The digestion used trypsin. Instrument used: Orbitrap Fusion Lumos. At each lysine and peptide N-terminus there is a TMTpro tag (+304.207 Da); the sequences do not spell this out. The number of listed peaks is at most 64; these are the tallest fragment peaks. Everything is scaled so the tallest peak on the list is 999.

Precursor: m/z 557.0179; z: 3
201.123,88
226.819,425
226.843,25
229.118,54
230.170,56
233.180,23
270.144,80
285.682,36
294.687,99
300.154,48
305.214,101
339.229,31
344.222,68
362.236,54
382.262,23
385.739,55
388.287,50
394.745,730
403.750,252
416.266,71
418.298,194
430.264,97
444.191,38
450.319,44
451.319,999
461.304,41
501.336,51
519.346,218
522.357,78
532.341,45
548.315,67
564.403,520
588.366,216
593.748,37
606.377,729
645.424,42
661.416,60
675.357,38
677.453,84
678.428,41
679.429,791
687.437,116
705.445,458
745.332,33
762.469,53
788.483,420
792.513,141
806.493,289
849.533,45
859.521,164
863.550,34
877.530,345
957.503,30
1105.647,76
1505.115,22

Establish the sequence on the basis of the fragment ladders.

Precursor m/z 557.0179, charge 3+, neutral mass 1668.032 Da.

y series, C-terminal residue first, counted from water plus a proton (19.018):
y1 451.319: +432.301 = K(+304.21)
y2 564.403: +113.084 = L/I
y3 679.429: +115.026 = D
y4 792.513: +113.084 = L/I
y5 863.550: +71.037 = A
From: last y ion; to: whole peptide (MH+); difference: 805.49 = a gap that this step does not resolve

Beginning at a proton (1.007), read the b ions from the N-terminus:
b1 418.298: +417.291 = L/I with the terminal +304.21
b2 519.346: +101.048 = T
b3 606.377: +87.031 = S
b4 705.445: +99.068 = V
b5 806.493: +101.048 = T
b6 877.530: +71.037 = A
b8 1105.647: +228.117 = possibly D + L/I, or E + V
How far from the last b ion to MH+ minus water? 545.38 = possibly K(+304.21) + L/I

LTSVTAIDLK matches; calculated mass 1668.032 Da. The mass differences alone cannot distinguish L from I.

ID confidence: confident
Marked peaks: 451.319 = y1 | 564.403 = y2 | 679.429 = y3 | 792.513 = y4 | 863.550 = y5 | 532.341 = y7^2+ | 418.298 = b1 | 519.346 = b2 | 606.377 = b3 | 705.445 = b4 | 806.493 = b5 | 877.530 = b6 | 1105.647 = b8 | 661.416 = y3-H2O | 501.336 = b2-H2O | 588.366 = b3-H2O | 687.437 = b4-H2O | 788.483 = b5-H2O | 859.521 = b6-H2O | 677.453 = a4 | 849.533 = a6 | 201.123 = internal-VT | 229.118 = internal-ID | 300.154 = internal-AID | 305.214 = tag ion